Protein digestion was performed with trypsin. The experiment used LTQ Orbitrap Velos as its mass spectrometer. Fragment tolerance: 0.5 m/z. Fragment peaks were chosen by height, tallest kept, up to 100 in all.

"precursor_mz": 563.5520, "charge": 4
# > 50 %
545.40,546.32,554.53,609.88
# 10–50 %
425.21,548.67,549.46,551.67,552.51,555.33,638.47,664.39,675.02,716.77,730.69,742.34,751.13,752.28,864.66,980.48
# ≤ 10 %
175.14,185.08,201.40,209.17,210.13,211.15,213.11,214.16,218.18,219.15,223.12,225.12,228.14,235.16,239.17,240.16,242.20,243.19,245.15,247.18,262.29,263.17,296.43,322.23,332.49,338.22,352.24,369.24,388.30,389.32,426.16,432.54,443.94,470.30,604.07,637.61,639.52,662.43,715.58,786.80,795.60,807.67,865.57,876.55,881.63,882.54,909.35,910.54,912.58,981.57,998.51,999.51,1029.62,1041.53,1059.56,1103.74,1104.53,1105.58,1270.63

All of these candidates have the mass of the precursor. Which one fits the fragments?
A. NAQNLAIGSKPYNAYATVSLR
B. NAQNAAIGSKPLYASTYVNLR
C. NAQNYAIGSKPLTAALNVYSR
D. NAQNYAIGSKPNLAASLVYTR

C = NAQNYAIGSKPLTAALNVYSR.

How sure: very strong, 99%
Ions assigned: y10^2 or y16^3 554.53 | y10-H2O^2 545.40 | b15^2 751.13 | y3 425.21 | y5 638.47 | b17^2 864.66 | b15-NH3^2 or b15-H2O^2 742.34 | y5+i 639.52 | b14^2 715.58 | y15^2 795.60 | b6 662.43 | y2 262.29 | b16^2 807.67 | y3+i 426.16 | y8-NH3 876.55 | y17^2 912.58 | y1 175.14